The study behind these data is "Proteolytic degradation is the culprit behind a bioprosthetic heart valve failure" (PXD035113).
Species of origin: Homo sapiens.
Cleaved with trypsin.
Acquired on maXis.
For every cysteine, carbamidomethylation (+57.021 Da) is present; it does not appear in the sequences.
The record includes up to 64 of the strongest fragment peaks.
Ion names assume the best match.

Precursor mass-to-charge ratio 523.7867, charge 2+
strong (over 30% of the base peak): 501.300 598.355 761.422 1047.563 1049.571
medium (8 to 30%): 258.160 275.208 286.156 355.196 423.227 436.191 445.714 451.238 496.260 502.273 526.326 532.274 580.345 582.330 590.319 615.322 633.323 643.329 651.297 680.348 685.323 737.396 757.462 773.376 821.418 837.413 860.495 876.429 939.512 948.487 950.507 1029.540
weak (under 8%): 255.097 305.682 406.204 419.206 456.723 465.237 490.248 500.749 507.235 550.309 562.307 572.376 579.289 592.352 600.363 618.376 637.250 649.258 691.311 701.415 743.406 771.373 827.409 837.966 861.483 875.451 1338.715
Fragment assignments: 275.21 y2 +KK, 501.30 y4 +PE, 598.36 y5 +P, 761.42 y6 +Y, 860.50 y7 +V, 286.16 b2 +WV, 643.33 b5 +YPP, 580.35 y5-H2O, 743.41 y6-H2O, 258.16 a2, 355.20 PEK internal
ID: WVYPPEKK (99%)
PTMs: none
Elemental formula: C52H75N11O12
Monoisotopic mass: 1045.5597 Da
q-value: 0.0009
From protein: Hemopexin (HPX, P02790)
Location: 117-124
Taxon: Homo sapiens
Observed mass: 1045.559 Da
Residues whose order the peaks leave open: none